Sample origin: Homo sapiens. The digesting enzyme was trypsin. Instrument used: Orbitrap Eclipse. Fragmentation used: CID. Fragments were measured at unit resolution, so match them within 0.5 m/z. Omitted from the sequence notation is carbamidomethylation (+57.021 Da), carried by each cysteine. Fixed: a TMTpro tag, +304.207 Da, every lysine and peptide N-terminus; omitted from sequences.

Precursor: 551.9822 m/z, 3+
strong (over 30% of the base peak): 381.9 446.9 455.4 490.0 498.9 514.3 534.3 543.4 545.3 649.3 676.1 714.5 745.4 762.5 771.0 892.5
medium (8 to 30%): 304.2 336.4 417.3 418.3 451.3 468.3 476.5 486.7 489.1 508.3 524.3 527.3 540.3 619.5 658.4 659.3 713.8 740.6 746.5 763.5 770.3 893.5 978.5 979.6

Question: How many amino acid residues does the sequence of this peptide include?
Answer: It has 11 residues.

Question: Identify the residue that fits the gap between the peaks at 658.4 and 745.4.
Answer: gap=87.0; residue=serine (S); residue mass=87.0

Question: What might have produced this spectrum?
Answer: IACIFSIQLER - 99%

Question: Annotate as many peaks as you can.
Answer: y2 (304.2) | y3 (417.3) | y4 (545.3) | y5 (658.4) | y6 (745.4) | y7 (892.5) | y7 2+ (446.9) | b3 (649.3) | b4 (762.5) | b5 2+ (455.4) | b6 2+ (498.9) | b8 2+ (619.5) | b9 2+ (676.1) | b10 2+ (740.6) | y4-H2O (527.3) | b6-H2O (978.5) | b6-H2O 2+ (490.0) | y5 isotope (659.3) | y6 isotope (746.5) | b4 isotope (763.5) | y7 isotope (893.5) | b6-H2O isotope (979.6)